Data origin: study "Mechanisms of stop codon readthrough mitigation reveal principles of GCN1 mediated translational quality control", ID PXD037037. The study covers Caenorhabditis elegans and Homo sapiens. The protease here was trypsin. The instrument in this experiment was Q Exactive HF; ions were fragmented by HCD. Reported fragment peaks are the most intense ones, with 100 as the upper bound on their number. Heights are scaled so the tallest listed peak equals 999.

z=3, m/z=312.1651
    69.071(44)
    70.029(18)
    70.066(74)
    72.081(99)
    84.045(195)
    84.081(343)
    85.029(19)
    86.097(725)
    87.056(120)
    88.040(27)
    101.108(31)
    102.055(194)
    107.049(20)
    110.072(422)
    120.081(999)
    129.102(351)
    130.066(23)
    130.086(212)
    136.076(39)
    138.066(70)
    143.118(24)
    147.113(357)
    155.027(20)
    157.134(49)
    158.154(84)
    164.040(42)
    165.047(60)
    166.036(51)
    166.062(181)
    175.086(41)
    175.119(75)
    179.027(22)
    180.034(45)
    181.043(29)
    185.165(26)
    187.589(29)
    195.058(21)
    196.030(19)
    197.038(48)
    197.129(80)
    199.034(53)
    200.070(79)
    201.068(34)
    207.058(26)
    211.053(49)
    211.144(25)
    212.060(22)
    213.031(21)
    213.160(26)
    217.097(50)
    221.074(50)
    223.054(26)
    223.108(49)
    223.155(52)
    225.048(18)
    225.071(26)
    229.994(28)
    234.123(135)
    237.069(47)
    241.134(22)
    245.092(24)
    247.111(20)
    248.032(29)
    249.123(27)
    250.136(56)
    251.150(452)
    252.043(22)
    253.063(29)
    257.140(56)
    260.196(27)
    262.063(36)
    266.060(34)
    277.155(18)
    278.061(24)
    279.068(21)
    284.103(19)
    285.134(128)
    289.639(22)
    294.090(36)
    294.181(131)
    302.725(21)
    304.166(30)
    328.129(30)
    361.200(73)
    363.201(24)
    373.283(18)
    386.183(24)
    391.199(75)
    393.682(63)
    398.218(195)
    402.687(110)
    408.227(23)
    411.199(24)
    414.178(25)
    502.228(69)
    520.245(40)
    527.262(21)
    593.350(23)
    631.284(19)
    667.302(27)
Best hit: IHFENFK, probability 99%
Modified residues: none
Chemical formula: C45H63N11O11
Calculated monoisotopic mass: 933.4709 Da
Precursor error: +2.8 ppm
Intensity explained: 64%
Bonds covered: 6 of 6
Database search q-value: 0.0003
Source protein: Galectin (lec-11, Q94215)
Taxon: Caenorhabditis elegans
Neutral mass: 933.473 Da
Marked peaks: 147.113: y1, 294.181: y2, 408.227: y3, 411.199: y6^2, 251.150: b2, 398.218: b3, 527.262: b4, 129.102: y1-H2O, 130.086: y1-NH3, 277.155: y2-NH3, 391.199: y3-NH3, 520.245: y4-NH3, 667.302: y5-NH3, 402.687: y6-NH3^2, 223.155: a2, 257.140: HF-CO internal, 285.134: HF internal, 414.178: HFE internal, 84.045: immonium E-H2O, 84.081: immonium K-NH3, 86.097: immonium L/I, 87.056: immonium N, 101.108: immonium K, 102.055: immonium E, 110.072: immonium H, 120.081: immonium F